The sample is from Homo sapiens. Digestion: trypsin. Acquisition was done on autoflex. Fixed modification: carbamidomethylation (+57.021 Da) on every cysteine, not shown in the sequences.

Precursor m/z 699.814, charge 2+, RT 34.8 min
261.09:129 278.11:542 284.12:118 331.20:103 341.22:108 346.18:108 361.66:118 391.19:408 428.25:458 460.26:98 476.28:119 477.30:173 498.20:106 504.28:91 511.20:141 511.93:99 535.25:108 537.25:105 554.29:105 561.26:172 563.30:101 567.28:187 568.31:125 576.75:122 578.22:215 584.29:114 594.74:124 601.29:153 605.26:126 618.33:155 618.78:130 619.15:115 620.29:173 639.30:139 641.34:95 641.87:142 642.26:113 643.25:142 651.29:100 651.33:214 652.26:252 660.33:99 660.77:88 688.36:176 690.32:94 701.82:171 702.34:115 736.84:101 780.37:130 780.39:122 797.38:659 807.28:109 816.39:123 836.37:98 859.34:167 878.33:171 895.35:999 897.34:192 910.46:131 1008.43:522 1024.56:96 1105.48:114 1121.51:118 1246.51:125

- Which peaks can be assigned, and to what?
  331.20  y3 +PSK
428.25  y4 +P
652.26  y6 +GS[Phospho]
895.35  y8 +NE
1008.43  y9 +I
1121.51  y10 +L
561.26  y10++
278.11  b2 +YN
391.19  b3 +L
504.28  b4 +I
618.33  b5 +N
578.22  y5-NH3
554.29  y6-H3PO4
797.38  y8-H3PO4
878.33  y8-NH3
910.46  y9-H3PO4
261.09  b2-NH3
601.29  b5-NH3
476.28  a4

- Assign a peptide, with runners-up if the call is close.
  YNLINEGS[Phospho]PPSK
P(correct): 0.98
Other contenders: none